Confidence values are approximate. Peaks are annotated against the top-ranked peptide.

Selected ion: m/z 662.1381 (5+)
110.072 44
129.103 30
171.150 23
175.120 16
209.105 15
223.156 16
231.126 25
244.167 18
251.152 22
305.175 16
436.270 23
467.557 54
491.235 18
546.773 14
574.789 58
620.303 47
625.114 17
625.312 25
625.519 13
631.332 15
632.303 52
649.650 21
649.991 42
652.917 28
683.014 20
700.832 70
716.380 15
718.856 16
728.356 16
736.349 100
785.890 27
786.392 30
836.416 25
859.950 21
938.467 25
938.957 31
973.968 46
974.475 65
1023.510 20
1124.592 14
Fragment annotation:
110.072  imm. H
175.120  y1
209.105  y3-NH3²⁺
223.156  HI-CO internal
251.152  HI internal
305.175  b3-H2O
436.270  b4
467.557  y11³⁺
491.235  y12³⁺
574.789  y9²⁺
620.303  y4
625.114  y28⁵⁺
625.312  y28⁵⁺ 13C
631.332  b12²⁺
632.303  y10²⁺
649.650  y17³⁺
700.832  y11²⁺
716.380  b14²⁺
728.356  y19³⁺
736.349  y12²⁺
785.890  y13²⁺
786.392  y13²⁺ 13C
836.416  y14²⁺
859.950  b17-H2O²⁺
938.467  y16²⁺
973.968  y17²⁺
974.475  y17²⁺ 13C
1023.510  y18²⁺
1124.592  b11
Top candidate: GKHIKATDAMAHVAGFTVAHDVSARDWQMR
Confidence: 0.90
Elemental formula: C143H224N46O41S2; Monoisotopic mass: 3305.6299 Da; Precursor error: +7.3 ppm; Explained intensity: 78%; Organism: Homo sapiens; Neutral mass: 3305.654 Da

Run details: This one is from Homo sapiens. Digestion was done with trypsin. For these spectra the fragmentation method was HCD.